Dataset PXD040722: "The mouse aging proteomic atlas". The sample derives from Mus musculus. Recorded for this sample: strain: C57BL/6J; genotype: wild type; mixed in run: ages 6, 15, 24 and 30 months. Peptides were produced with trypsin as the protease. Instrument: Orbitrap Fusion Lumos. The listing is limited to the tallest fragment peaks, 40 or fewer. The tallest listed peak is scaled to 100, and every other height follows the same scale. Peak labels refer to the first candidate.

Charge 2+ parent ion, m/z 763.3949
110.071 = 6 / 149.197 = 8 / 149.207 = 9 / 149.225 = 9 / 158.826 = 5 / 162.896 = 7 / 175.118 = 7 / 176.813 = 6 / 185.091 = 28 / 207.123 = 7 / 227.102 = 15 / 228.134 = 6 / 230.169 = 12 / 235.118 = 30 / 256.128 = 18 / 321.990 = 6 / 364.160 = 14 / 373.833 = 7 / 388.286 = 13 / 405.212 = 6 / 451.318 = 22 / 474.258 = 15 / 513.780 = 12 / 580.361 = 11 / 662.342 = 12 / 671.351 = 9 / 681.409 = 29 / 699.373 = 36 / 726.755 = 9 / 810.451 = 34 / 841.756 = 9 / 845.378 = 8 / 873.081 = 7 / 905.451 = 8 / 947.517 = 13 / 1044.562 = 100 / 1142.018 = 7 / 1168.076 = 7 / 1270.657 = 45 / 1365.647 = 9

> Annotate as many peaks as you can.
110.071 immonium H | 185.091 b2 | 207.123 int PH-CO | 227.102 int PE | 228.134 a3 | 235.118 int PH | 256.128 b3 | 364.160 int EPH | 451.318 y1 | 474.258 y5(2+) | 513.780 y6-H2O(2+) | 580.361 y2 | 662.342 y9-H2O(2+) | 671.351 y9(2+) | 681.409 y3 | 810.451 y4 | 845.378 b8 | 947.517 y5 | 1044.562 y6 | 1270.657 y8

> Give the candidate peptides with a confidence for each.
[Acetyl]-AAAPEPHETEK[TMTpro], near certain

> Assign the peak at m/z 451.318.
Peak at m/z 451.318, assigned y1: the last residue (K), charge 1+.

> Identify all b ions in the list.
b2, b3 and b8.

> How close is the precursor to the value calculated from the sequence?
+0.5 ppm, based on a calculated m/z of 763.3945.